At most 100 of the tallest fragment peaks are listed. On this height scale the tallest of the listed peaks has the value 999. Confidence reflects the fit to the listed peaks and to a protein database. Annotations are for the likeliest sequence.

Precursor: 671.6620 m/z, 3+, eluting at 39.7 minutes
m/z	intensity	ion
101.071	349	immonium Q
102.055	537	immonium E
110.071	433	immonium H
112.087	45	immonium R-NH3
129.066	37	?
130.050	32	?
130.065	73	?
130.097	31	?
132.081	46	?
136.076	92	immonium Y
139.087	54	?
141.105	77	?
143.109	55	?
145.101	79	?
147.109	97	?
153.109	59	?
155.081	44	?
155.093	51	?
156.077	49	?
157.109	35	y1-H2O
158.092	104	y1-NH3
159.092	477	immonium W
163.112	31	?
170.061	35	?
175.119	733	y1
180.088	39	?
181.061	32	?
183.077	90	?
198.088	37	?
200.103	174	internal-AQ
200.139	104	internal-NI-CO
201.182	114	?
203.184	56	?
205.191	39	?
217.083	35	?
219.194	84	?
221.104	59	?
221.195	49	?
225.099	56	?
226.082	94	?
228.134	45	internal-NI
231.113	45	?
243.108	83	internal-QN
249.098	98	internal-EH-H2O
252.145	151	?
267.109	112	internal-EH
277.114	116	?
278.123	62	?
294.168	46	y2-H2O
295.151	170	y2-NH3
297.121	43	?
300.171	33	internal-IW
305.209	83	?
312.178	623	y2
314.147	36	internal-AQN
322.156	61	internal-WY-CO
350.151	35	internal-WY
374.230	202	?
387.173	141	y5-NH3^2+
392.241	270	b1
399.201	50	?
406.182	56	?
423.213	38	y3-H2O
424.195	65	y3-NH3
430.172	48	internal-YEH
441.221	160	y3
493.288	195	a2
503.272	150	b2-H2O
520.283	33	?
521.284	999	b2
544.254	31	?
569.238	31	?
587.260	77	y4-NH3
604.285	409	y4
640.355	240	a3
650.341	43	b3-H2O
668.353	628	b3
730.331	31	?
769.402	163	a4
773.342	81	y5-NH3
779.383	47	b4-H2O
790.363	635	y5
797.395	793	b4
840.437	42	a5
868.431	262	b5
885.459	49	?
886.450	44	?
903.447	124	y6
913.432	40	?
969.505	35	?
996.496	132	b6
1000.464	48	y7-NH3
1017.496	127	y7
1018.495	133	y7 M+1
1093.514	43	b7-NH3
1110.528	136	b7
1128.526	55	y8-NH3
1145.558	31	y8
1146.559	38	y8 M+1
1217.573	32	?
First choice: (itraq8)-SEFEAQNIWYEHR
Reliability: very high
Could also be: none in contention
Monoisotopic mass: 2011.9695 Da | Residues the ladder does not order: none

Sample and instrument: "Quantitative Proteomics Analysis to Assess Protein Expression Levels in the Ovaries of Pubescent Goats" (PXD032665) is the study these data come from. Sample organism: Capra hircus. The sample: strain: Anhui white goat; material: ovary; itraq mix: prepubertal and pubertal ovaries. The digesting enzyme was trypsin. Measured on Q Exactive HF.